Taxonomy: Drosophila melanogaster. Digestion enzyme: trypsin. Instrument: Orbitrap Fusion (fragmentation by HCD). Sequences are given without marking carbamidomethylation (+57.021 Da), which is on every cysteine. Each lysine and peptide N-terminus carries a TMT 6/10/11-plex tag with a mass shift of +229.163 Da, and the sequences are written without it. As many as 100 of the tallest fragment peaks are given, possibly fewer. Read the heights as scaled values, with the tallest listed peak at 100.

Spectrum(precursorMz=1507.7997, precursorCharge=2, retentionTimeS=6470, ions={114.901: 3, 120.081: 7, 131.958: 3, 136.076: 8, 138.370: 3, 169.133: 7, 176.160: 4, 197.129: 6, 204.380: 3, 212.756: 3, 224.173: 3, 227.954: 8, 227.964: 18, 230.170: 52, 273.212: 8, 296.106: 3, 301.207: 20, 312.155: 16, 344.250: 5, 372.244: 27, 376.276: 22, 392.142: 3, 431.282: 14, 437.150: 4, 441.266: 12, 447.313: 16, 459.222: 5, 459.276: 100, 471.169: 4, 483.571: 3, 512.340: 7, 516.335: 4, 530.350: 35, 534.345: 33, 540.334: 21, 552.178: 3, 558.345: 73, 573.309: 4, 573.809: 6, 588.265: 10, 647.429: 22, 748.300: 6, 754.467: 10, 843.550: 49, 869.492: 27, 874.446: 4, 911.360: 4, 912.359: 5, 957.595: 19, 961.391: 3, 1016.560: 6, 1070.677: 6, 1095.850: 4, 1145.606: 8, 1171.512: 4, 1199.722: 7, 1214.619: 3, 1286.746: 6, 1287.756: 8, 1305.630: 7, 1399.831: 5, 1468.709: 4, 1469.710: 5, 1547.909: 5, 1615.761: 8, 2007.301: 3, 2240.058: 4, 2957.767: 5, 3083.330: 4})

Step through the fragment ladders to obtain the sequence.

With m/z 1507.7997 and charge 2+, the precursor has a neutral mass of 3013.585 Da.

y series read C-terminus first; origin at water plus a proton (19.018):
y1 376.276: +357.258 = K(+229.16)
y2 447.313: +71.037 = A
y3 534.345: +87.032 = S
y4 647.429: +113.084 = L/I
y6 843.550: +196.121 = a gap consistent with P + V
y7 957.595: +114.045 = N
y8 1070.677: +113.082 = L/I
y9 1199.722: +129.045 = E
y10 1286.746: +87.024 = S
y11 1399.831: +113.085 = L/I
MH+ minus the last y ion: 1614.76 = an unread stretch

The b-ion series, read from the N-terminus, with a start of 1.007 (one proton):
b1 301.207: +300.200 = A with the terminal +229.16
b2 372.244: +71.037 = A
b3 459.276: +87.032 = S
b4 558.345: +99.069 = V
b6 754.467: +196.122 = a gap consistent with P + V
b7 869.492: +115.025 = D
b8 1016.560: +147.068 = F
b9 1145.606: +129.046 = E
b10 1305.630: +160.024 = C(+57.02)
b11 1468.709: +163.079 = Y
b12 1615.761: +147.052 = F

So far the sequence reads AASV[196.122]DFECYFLSELN[196.121]LSAK, with masses in place of the unread parts. Read L as L or I.

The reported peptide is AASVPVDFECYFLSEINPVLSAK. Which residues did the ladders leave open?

The gap of 196.122 is PV, calculated 196.121.
The gap of 196.121 is PV, calculated 196.121.
The whole peptide comes to 3013.588 Da, against 3013.585 measured.

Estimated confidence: 99%
Identified fragments:
y1	376.276
y2	447.313
y3	534.345
y4	647.429
y6	843.550
y7	957.595
y8	1070.677
y9	1199.722
y10	1286.746
y11	1399.831
b1	301.207
b2	372.244
b3	459.276
b4	558.345
b6	754.467
b7	869.492
b8	1016.560
b9	1145.606
b10	1305.630
b11	1468.709
b12	1615.761
y3-H2O	516.335
b3-H2O	441.266
b4-H2O	540.334
a1	273.212
a2	344.250
a3	431.282
a4	530.350
internal VP-CO	169.133
internal VP	197.129
internal PVD	312.155
internal FEC	437.150
internal PVDF	459.222
internal CYF	471.169
internal DFEC	552.178
internal PVDFE	588.265
internal PVDFEC	748.300
imm(F)	120.081
imm(Y)	136.076
intact tag	230.170
y10 isotope	1287.756
b11 isotope	1469.710